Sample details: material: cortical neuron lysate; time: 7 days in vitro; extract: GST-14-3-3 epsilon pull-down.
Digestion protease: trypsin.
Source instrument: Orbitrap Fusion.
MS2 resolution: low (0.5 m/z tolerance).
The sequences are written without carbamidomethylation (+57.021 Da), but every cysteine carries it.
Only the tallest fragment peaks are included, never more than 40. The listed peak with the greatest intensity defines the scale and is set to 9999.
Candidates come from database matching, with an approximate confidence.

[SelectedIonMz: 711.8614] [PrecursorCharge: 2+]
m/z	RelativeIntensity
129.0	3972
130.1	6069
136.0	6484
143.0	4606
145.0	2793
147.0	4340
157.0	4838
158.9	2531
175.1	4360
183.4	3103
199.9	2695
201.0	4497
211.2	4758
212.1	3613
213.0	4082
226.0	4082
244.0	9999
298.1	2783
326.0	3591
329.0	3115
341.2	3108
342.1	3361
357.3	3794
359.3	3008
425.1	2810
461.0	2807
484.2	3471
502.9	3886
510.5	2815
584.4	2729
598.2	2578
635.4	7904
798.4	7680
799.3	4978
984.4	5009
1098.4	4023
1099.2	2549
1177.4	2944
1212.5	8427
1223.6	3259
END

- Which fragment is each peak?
  175.1 (y_1); 359.3 (y_3); 635.4 (y_5); 798.4 (y_6); 984.4 (y_7); 1098.4 (y_8); 1212.5 (y_9); 211.2 (b_2); 157.0 (y_1-H2O); 598.2 (y_9-H2O^2+ or y_9-NH3^2+); 136.0 (Y immonium); 158.9 (W immonium); 799.3 (y_6 isotope)

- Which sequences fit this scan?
  * LPNNWYYISPR (confidence 0.99)